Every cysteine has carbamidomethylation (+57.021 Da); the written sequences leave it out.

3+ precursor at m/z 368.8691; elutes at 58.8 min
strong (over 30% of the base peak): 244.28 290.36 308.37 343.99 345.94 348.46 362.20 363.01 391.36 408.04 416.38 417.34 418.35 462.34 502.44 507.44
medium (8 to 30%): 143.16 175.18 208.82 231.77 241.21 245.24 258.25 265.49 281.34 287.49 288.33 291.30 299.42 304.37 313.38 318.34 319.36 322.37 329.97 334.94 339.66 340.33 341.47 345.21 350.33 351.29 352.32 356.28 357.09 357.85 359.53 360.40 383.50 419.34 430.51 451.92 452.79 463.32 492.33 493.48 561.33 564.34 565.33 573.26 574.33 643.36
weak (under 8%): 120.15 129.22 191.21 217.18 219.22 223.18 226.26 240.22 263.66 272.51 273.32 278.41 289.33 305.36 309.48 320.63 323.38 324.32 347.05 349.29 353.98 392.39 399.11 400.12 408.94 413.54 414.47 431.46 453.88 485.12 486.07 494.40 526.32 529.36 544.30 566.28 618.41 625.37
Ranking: {"TTHFGVAFPK": "75%", "SELTVIATDR": "5%", "something else": "20%"}
The fragments do not clearly separate these candidates.
What each peak is, taking the likeliest candidate: 120.15 -> imm. F; 175.18 -> a_2+; 244.28 -> y_2+; 281.34 -> y_5++; 322.37 -> b_6++ or b_3-H2O+; 340.33 -> b_3+; 363.01 -> precursor-H2O+++; 383.50 -> y_7++; 391.36 -> y_3+; 392.39 -> y_3+ isotope; 451.92 -> y_8++; 462.34 -> y_4+; 463.32 -> y_4+ isotope; 502.44 -> y_9++; 544.30 -> b_5+; 561.33 -> y_5+; 618.41 -> y_6+; 643.36 -> b_6+

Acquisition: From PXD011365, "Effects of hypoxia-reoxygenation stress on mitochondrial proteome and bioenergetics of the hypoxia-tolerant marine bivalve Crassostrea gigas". Species sampled: Magallana gigas. Recorded for this sample: material: gill mitochondria; extract: phosphoprotein-enriched mitochondrial proteins. Digest: trypsin. Fragmented using CID. Low-resolution MS/MS; allow 0.5 m/z on fragment masses.